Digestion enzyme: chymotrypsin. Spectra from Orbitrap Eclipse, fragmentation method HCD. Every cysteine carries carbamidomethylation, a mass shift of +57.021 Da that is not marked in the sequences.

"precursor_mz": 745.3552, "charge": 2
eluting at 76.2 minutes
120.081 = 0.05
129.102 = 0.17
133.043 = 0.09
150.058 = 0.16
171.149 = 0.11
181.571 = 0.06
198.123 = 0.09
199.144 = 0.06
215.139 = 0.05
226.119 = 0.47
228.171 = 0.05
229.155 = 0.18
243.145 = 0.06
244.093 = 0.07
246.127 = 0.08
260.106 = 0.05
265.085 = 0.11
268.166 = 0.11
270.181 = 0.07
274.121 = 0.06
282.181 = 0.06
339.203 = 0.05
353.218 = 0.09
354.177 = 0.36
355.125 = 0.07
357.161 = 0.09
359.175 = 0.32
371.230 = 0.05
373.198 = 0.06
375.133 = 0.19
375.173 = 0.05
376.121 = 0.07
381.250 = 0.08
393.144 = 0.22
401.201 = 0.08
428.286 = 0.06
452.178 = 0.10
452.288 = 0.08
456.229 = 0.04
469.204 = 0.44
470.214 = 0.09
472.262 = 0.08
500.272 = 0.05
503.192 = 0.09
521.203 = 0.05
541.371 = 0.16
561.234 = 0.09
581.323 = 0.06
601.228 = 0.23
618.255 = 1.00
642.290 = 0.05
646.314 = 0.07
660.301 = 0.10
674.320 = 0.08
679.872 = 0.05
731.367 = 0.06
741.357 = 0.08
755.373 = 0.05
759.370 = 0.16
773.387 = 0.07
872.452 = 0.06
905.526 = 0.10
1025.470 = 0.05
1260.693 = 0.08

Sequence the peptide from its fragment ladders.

Precursor m/z = 745.3552, charge = 2+, neutral mass = 1488.696 Da.

y ions, from the C-terminus, starting at water plus a proton (19.018):
y1 150.058: +131.040 = M
y2 265.085: +115.027 = D
y3 393.144: +128.059 = Q
y4 521.203: +128.059 = Q
y5 618.255: +97.052 = P
From the final y ion to the full peptide (MH+): 871.45 = a stretch of undetermined residues

For the b series, read from the N-terminus and start from a proton (1.007):
b2 199.144: +198.137 = a gap consistent with V + V
b3 359.175: +160.031 = C(+57.02)
b4 472.262: +113.087 = L/I
b 759.370: +287.108 = maybe T + W; order not shown
b 872.452: +113.082 = L/I

These singly charged ions give only part of the sequence: [gap 198.137]CL[gap 287.108]LPQQDM. Read L as L or I.

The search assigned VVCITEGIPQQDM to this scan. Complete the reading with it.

- VV: calculated 198.137, observed 198.137
- TEG: calculated 287.112, observed 287.108
The whole peptide comes to 1488.695 Da, against 1488.696 measured.

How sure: 0.99
Interpreted peaks: y1 = 150.058, y2 = 265.085, y3 = 393.144, y4 = 521.203, y5 = 618.255, b2 = 199.144, b3 = 359.175, b4 = 472.262, b7 = 759.370, b8 = 872.452, y3-H2O = 375.133, y3-NH3 = 376.121, y4-H2O = 503.192, y5-NH3 = 601.228, b7-H2O = 741.357, a2 = 171.149, GIP internal = 268.166, IPQ internal = 339.203, PQQ internal = 354.177, CIT-H2O internal = 357.161, CIT internal = 375.173, ITEG internal = 401.201, PQQD internal = 469.204, immonium C(cam) = 133.043